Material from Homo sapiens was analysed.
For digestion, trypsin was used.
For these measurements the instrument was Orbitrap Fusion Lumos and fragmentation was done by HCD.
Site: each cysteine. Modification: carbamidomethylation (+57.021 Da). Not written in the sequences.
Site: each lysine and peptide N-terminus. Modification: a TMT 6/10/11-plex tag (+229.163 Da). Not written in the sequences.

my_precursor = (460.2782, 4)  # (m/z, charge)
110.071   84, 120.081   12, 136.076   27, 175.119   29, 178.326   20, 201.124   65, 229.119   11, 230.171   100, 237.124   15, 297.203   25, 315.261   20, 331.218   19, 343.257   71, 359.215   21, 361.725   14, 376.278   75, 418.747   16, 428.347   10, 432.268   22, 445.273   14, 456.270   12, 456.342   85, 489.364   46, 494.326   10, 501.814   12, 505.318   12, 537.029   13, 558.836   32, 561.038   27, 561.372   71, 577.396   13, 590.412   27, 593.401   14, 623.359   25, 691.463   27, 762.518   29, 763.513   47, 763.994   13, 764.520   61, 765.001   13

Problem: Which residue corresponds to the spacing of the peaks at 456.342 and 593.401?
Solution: Observed 137.059, residue mass 137.059, matched to histidine (H).

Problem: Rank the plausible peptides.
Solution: {"IIHENIVEKER": "near certain, 99%"}

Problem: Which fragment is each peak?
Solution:
- 175.119: y1
- 331.218: y3^2
- 445.273: y5^2
- 501.814: y6^2
- 558.836: y7^2
- 623.359: y8^2
- 343.257: b1
- 456.342: b2
- 593.401: b3
- 297.203: b3^2
- 361.725: b4^2
- 418.747: b5^2
- 315.261: a1
- 428.347: a2
- 110.071: Imm-H
- 230.171: intact tag

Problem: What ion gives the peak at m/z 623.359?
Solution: The peak at m/z 623.359 comes from y8^2, that is, the last 8 residues (ENIVEKER), charge 2+.

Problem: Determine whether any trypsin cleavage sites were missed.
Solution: Count: 1. Location: after K9.

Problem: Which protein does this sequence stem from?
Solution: Centromere protein N (CENPN, Q96H22), residues 237 to 247.